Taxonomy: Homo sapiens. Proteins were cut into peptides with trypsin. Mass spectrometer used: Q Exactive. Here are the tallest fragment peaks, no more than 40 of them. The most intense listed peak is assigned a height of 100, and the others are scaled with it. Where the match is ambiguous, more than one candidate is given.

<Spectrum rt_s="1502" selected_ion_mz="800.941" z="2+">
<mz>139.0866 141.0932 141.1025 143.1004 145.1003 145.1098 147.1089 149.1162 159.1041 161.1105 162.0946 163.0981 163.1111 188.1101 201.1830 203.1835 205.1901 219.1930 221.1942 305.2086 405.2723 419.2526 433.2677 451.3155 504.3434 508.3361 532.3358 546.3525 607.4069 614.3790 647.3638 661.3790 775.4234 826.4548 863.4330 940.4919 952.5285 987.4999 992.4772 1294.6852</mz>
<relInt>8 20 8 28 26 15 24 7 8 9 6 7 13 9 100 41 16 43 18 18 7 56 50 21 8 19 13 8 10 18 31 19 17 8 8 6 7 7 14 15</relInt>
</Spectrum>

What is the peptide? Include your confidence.
1. (itraq8)-QIDNPDYK(itraq8) (confidence 99%)

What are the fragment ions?
305.21 → whole tag
405.27 → a1+
433.27 → b1+
451.32 → y1+
546.35 → b2+
614.38 → y2+
661.38 → b3+
775.42 → b4+
826.45 → y4+
940.49 → y5+
987.50 → b6+
Apparently also in the isolation window: (itraq8)-NIDSEEVGK(itraq8), 2+, precursor 799.94. Ions: y2+ 508.34, b2+ 532.34, y3+ 607.41, b3+ 647.36, b5+ 863.43, b6+ 992.48